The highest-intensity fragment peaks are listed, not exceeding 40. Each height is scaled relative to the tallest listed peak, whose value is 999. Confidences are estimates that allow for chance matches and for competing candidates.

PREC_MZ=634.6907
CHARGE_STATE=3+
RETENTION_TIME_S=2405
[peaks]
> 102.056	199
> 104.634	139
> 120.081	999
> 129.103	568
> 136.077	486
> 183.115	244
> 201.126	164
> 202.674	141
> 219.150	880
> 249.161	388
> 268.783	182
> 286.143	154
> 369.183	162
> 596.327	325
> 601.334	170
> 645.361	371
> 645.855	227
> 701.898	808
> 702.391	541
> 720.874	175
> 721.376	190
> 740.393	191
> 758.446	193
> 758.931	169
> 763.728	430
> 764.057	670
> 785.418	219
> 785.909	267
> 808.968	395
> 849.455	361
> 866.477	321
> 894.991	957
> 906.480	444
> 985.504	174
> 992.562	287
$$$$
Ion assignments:
m/z 645.361: y11++
m/z 701.898: y12++
m/z 758.446: y13++
m/z 808.968: y14++
m/z 866.477: y15++
m/z 894.991: y16++
m/z 286.143: b3
m/z 369.183: b4-H2O
m/z 102.056: immonium E
m/z 120.081: immonium F
First choice: IGDTLLVEFGNRVLEAR, probability 0.90
Modified residues: none; Formula: C84H140N24O26; Precursor error: +6.9 ppm; Bond coverage: 6 of 16; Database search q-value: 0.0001; Protein: RQC P-site tRNA stabilizing factor (rqcP, A0A8S0WVV9); Measured neutral mass: 1901.050 Da; Order taken from the database: V7-R17

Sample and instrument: The specimen is from Acididesulfobacillus acetoxydans. Sample details: strain: DSM 29876; material: cells; medium: anoxic basal medium with glycerol and yeast extract; time: mid-exponential phase; treatment: sulfate as electron acceptor (20 mM sulfate). Protease for the digest: trypsin. How were the spectra acquired? On Orbitrap Exploris 480, using HCD.